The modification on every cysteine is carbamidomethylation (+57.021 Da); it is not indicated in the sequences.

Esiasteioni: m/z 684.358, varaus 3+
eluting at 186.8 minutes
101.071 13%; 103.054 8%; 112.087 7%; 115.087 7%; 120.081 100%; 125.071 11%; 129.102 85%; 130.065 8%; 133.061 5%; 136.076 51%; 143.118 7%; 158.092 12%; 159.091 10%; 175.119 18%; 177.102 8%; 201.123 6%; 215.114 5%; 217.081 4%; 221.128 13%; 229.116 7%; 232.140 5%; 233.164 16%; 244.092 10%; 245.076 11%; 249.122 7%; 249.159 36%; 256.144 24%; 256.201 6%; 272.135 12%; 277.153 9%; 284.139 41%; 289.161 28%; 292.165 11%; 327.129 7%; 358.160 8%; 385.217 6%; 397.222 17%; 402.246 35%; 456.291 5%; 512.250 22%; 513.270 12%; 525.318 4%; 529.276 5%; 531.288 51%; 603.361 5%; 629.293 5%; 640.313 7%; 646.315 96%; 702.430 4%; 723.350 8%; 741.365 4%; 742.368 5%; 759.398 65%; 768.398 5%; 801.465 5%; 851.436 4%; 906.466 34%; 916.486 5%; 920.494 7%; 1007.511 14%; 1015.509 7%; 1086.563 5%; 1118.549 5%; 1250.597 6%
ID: IYKPWLDQTFIDELGGR
Conf.: 99%
Elemental formula: C96H143N23O27; Matched intensity: 77%; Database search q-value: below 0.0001; Neutral mass: 2050.052 Da
Peak assignments: 120.081: Imm-F; 646.315: y6; 759.398: y7; 531.288: y5; 136.076: Imm-Y; 284.139: internal-PW; 249.159: a2; 402.246: y4; 906.466: y8; 289.161: y3; 256.144: internal-PW-CO; 512.250: internal-PWLD; 175.119: y1; 397.222: internal-PWL; 1007.511: y9; 101.071: Imm-Q; 221.128: internal-TF-CO; 272.135: y3-NH3; 158.092: y1-NH3; 292.165: internal-YK; 245.076: internal-DE; 159.091: Imm-W; 244.092: internal-DQ; 277.153: b2; 358.160: internal-IDE; 249.122: internal-TF; 112.087: Imm-R-NH3; 229.116: internal-LD; 385.217: y4-NH3; 1250.597: y11; 201.123: internal-LD-CO; 742.368: y7-NH3; 232.140: y2; 629.293: y6-NH3; 801.465: b6; 1118.549: y10-NH3; 215.114: y2-NH3; 916.486: b7; 217.081: internal-DE-CO; 525.318: internal-KPWL

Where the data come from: The sample under study is from Bordetella bronchiseptica. Conditions of this sample: material: cells; medium: Stainer-Scholte medium. The proteins underwent trypsin digestion. The instrument was Q Exactive.